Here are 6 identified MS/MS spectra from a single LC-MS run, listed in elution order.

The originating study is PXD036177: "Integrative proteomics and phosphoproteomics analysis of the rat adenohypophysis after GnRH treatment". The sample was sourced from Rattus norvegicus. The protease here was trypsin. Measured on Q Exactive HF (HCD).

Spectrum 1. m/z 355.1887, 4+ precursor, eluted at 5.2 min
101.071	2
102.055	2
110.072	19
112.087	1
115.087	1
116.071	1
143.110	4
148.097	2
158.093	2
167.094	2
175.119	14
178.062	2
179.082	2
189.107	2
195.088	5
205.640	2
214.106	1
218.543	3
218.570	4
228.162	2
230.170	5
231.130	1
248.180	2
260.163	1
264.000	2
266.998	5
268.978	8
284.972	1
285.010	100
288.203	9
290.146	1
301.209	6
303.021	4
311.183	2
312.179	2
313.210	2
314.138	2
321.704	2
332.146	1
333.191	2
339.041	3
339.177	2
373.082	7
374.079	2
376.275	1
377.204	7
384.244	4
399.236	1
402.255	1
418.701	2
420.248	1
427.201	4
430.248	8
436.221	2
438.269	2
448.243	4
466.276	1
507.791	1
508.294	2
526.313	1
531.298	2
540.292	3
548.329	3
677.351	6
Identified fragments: Imm-H (110.072), Imm-R-NH3 (112.087), y1-NH3 (158.093), y1 (175.119), y3++ (214.106), whole tag (230.170), y2 (290.146), GHH internal (332.146), y5++ (339.177), b1 (377.204), b2-CH4SO (384.244), a2 (420.248), y3 (427.201), y7++ (436.221), b2 (448.243), y4 (540.292), y5 (677.351)
Peptide: (+229.16)-M(+15.99)AVGHHIHDR
Confidence: 0.99
Other candidates: -
Monoisotopic mass: 1416.7247 Da
Bonds covered: 8 of 9

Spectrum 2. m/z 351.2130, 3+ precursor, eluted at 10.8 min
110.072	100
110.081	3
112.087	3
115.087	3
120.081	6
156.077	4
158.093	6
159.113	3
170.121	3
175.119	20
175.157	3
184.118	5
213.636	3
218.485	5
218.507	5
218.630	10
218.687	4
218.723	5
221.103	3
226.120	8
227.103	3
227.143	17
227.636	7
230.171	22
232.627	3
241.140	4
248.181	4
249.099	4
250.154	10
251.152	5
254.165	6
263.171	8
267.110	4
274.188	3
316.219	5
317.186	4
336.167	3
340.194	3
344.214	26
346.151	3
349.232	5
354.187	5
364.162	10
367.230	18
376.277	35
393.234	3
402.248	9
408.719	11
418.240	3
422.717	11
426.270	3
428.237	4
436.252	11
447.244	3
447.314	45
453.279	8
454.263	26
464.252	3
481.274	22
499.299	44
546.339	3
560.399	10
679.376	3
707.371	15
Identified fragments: Imm-H (110.072), Imm-R-NH3 (112.087), y1-NH3 (158.093), y1 (175.119), b1++ (184.118), b2-H2O++ (218.630), PQ internal (226.120), b2++ (227.636), whole tag (230.171), y4++ (250.154), y2 (274.188), b1 (367.230), y3 (402.248), a2 (426.270), b2-H2O (436.252), b2 (454.263), y4 (499.299)
Peptide: (+229.16)-HSVPQVR
Confidence: 0.99
Other candidates: -
Monoisotopic mass: 1050.6137 Da
Bonds covered: 6 of 6

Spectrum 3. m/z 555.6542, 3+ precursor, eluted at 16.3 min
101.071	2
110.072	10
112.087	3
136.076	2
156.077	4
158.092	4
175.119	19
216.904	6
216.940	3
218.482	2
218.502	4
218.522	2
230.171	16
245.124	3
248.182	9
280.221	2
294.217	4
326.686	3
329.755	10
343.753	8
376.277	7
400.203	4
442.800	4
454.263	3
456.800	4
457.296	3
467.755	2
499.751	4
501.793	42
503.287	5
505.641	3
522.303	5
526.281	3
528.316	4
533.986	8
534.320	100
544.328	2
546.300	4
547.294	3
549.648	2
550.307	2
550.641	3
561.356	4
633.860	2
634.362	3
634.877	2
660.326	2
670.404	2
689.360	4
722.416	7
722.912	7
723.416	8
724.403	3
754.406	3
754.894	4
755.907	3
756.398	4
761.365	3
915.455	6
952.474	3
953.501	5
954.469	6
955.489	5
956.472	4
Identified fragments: Imm-R-NH3 (112.087), y1-NH3 (158.092), y1 (175.119), whole tag (230.171), y2-NH3 (245.124), b1++ (294.217), b2++ (343.753), b4++ (456.800), p-CH4SO+++ (534.320), p-H2O+++ (549.648), y7-CH4SO (689.360), y9-CH4SO (915.455)
Peptide: (+229.16)-K(+229.16)VPEM(+15.99)SSVASR
Confidence: 0.90
Other candidates: -
Monoisotopic mass: 1663.9333 Da
Bonds covered: 4 of 10

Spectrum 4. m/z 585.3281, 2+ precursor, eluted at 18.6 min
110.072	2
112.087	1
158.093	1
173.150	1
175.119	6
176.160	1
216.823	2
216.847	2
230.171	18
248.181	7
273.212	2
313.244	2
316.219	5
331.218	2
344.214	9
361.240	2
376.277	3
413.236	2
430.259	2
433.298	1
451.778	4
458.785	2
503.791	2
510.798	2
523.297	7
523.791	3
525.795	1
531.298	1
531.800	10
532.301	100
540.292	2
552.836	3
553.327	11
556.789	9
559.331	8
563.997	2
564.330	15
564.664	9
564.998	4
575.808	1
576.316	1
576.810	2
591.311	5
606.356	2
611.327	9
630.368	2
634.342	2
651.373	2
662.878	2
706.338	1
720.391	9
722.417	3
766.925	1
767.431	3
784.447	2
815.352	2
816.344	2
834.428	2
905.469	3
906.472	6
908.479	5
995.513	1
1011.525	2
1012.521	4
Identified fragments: Imm-R-NH3 (112.087), y1-NH3 (158.093), y1 (175.119), whole tag (230.171), b1 (331.218), y5 (540.292), b3 (559.331), p-NH3++ (576.810), y6 (611.327), b4 (630.368), b6 (784.447)
Peptide: (+229.16)-TLDAPGPNR
Confidence: 0.90
Other candidates: -
Monoisotopic mass: 1168.6403 Da
Bonds covered: 5 of 8

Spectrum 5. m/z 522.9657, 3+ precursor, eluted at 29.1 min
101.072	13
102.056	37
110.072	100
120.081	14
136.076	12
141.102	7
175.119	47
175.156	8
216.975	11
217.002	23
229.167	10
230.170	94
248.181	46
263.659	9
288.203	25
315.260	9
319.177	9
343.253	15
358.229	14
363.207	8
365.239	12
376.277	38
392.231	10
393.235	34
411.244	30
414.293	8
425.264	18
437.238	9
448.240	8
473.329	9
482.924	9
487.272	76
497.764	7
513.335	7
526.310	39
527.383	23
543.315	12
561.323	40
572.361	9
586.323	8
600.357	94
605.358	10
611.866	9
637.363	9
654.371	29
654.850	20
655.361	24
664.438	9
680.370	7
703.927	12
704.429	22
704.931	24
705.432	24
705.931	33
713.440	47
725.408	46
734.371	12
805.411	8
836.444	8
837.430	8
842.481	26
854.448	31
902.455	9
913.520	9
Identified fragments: Imm-Q (101.072), Imm-E (102.056), Imm-H (110.072), y1 (175.119), whole tag (230.170), y4++ (263.659), y2 (288.203), y5-NH3++ (319.177), b1 (358.229), y6++ (363.207), y3 (425.264), b2 (487.272), y4 (526.310), a3 (572.361), b3 (600.357), y5 (654.371), b4 (713.440), y6 (725.408), y7-H2O (836.444), y7-NH3 (837.430), b5 (842.481), y7 (854.448), b6 (913.520)
Peptide: (+229.16)-QELLEAQTHIR
Confidence: 0.99
Other candidates: -
Monoisotopic mass: 1565.8728 Da
Bonds covered: 10 of 10

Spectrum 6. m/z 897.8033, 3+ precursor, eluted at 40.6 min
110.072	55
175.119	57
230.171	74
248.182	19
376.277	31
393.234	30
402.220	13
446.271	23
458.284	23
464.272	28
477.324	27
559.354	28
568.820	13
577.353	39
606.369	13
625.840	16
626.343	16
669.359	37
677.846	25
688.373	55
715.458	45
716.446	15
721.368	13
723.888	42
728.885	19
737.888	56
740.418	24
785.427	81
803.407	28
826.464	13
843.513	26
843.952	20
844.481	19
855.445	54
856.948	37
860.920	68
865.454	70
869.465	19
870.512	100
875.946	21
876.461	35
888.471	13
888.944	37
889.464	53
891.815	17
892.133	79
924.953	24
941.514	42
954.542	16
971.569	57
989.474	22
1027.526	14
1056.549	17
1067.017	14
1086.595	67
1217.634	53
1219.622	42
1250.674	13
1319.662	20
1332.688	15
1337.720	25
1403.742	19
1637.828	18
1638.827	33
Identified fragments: Imm-H (110.072), y1 (175.119), whole tag (230.171), y4 (446.271), y5 (559.354), b7++ (568.820), b8++ (625.840), b8++ M+1 (626.343), b9++ (669.359), y12++ (677.846), y7 (715.458), y13++ (721.368), b10-H2O++ (728.885), b10++ (737.888), b11++ (803.407), y8 (843.513), b12++ (860.920), p-NH3+++ (892.133), b13++ (924.953), y9-NH3 (954.542), y9 (971.569), b16++ (1067.017), y10 (1086.595), y11 (1217.634), b8 (1250.674), b9 (1337.720)
Peptide: (+229.16)-TRPEFYLNSHMDQQGVISAIR
Confidence: 0.99
Other candidates: -
Monoisotopic mass: 2690.3802 Da
Bonds covered: 11 of 20
Probably mixed in: (+229.16)-YALYDATYETK(+229.16)/2 at m/z 898.48, with y1 (376.277), b2 (464.272), y2 (477.324), b3 (577.353), y3 (606.369), b4 (740.418), b5 (855.445), y6 (941.514), b7 (1027.526), y7 (1056.549), y9 (1332.688)